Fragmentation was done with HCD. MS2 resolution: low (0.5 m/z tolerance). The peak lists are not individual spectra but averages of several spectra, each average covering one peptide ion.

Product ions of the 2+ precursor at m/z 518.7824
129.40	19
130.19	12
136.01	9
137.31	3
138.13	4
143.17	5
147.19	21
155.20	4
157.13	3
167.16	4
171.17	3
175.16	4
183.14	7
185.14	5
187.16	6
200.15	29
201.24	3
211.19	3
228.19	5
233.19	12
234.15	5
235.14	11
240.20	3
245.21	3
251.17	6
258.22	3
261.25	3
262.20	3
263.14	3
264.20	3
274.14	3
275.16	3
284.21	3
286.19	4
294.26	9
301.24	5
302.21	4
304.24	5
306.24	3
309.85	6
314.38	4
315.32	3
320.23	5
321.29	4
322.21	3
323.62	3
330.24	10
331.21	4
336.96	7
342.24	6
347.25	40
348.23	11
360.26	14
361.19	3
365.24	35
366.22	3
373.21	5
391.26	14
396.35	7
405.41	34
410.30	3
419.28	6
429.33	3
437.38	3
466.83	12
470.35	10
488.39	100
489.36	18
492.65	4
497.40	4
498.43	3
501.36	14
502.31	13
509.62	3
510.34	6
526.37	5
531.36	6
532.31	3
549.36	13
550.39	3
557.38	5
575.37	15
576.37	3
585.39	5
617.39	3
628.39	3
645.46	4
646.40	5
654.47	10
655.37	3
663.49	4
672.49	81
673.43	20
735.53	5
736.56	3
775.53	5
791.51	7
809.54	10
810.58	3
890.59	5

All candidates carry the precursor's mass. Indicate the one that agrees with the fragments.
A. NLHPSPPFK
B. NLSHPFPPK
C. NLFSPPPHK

A, i.e. NLHPSPPFK. Matching b and y ions: 16 for A, 11 for B and 8 for C.

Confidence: 99%
Explained peaks:
488.39: y4
672.49: y6
347.25: b3-H2O
365.24: b3
405.41: y7(2+)
200.15: a2
147.19: y1
673.43: y6 iso1
489.36: y4 iso1
575.37: y5
391.26: y3
549.36: b5
470.35: y4-H2O
654.47: y6-H2O
809.54: y7
294.26: y2
791.51: y7-H2O
531.36: b5-H2O
890.59: b8
557.38: y5-H2O
646.40: b6
228.19: b2
628.39: b6-H2O
576.37: y5 iso1
550.39: b5 iso1
366.22: b3 iso1
810.58: y7 iso1
211.19: b2-NH3